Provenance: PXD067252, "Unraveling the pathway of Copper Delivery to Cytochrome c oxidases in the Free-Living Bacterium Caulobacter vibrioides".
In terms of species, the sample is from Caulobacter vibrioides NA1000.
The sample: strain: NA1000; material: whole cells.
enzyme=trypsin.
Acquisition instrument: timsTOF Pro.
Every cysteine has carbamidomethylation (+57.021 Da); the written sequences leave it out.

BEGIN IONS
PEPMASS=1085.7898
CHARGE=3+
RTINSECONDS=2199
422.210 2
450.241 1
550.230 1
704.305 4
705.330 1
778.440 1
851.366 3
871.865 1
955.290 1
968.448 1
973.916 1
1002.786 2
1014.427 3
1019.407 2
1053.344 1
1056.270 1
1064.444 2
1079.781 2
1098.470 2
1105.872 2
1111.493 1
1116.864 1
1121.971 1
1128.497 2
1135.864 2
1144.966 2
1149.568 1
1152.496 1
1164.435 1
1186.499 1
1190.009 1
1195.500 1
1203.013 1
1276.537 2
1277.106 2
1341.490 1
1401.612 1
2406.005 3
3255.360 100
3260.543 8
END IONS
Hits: {"SLGYGDGYAYDHDVEGGVSGQNYFPDGMER": 0.60, "other": 0.40}
Neutral mass: 3254.348 Da
Matched peaks:
  704.305 y6
  851.366 y7
  1014.427 y8
  1128.497 y9
  871.865 y16(2+)
  1186.499 y21(2+)
  1064.444 b21(2+)
  1203.013 b23(2+)
  1276.537 b24(2+)
  1079.781 parent-H2O(3+)
  3255.360 parent